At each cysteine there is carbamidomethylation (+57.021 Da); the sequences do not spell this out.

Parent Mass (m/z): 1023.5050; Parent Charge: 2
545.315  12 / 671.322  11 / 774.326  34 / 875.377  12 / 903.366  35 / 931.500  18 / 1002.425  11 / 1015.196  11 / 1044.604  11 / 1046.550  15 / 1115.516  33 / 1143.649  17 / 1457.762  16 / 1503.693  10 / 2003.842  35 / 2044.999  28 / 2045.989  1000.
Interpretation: TGEDSVNAEVISEGLAMVPK
P(correct): 90%
Alternatives: none
Mods: none; Chemical formula: C86H144N22O33S; Error: -1.6 ppm; Intensity explained: 91%; Bonds covered: 6 of 19; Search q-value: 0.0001; Protein's organism: Periconia digitata; Neutral mass: 2044.995 Da
Fragment matches:
  545.315 y5
  774.326 b8
  875.377 a9
  903.366 b9
  931.500 y9
  1002.425 b10
  1115.516 b11
  1143.649 y11
  1457.762 y14
  2045.989 prec

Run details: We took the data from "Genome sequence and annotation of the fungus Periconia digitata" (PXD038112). Biological source: Periconia digitata. Sample details: strain: Y3 (CNCM I-4278); material: mycelium. The enzyme used for digestion was trypsin. Mass spectrometer used: timsTOF Pro.